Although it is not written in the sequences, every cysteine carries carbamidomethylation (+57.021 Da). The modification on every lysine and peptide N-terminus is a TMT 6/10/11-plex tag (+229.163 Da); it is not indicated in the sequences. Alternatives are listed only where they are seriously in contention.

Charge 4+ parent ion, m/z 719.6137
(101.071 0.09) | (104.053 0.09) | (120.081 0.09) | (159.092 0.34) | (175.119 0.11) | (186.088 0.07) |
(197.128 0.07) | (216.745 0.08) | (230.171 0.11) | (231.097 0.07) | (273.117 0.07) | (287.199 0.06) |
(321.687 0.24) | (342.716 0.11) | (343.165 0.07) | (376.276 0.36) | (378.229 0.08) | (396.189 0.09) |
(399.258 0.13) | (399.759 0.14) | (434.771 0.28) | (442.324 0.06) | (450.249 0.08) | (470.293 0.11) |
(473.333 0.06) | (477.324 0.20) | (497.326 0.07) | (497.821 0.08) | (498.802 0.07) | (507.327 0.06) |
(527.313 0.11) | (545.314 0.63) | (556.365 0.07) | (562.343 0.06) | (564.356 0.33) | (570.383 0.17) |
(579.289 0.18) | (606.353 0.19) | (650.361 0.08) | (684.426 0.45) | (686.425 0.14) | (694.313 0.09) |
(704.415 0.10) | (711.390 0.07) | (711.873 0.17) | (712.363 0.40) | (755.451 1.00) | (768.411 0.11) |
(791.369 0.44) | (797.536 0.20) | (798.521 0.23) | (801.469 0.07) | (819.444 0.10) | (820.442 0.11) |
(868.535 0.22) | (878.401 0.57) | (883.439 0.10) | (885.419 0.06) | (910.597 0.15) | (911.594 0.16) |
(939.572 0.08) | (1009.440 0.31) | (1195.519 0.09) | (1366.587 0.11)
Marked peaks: {"175.119": "y1", "450.249": "y3", "579.289": "y4", "694.313": "y5", "791.369": "y6", "396.189": "y6^2", "878.401": "y7", "1009.440": "y8", "1195.519": "y9", "1366.587": "y11", "545.314": "b3", "755.451": "b5", "868.535": "b6", "939.572": "b7", "186.088": "internal GQ", "197.128": "internal VP", "101.071": "imm(Q)", "104.053": "imm(M)", "120.081": "imm(F)", "159.092": "imm(W)", "230.171": "whole tag"}
Likeliest peptide: DTVPLLAGGASGQLGNWMSPDEFQR - 0.99
Error: +2.9 ppm
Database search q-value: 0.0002
Order taken from the database: D1-V3, P4-L5, G8-L14, G15-N16, F23-Q24
Looks chimeric with: VINQILTEMDGM[Oxidation]STK, 3+, precursor 718.73. Ions: y1 376.276, b2 442.324, y2 477.324, b3 556.365, y3 564.356, b4 684.426, y4 711.390, y5 768.411, y6 883.439, b6 910.597

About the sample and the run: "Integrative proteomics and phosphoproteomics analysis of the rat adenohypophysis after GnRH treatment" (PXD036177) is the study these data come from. The sample was taken from Rattus norvegicus. The sample was digested using trypsin. Spectra were recorded on Q Exactive HF using HCD fragmentation.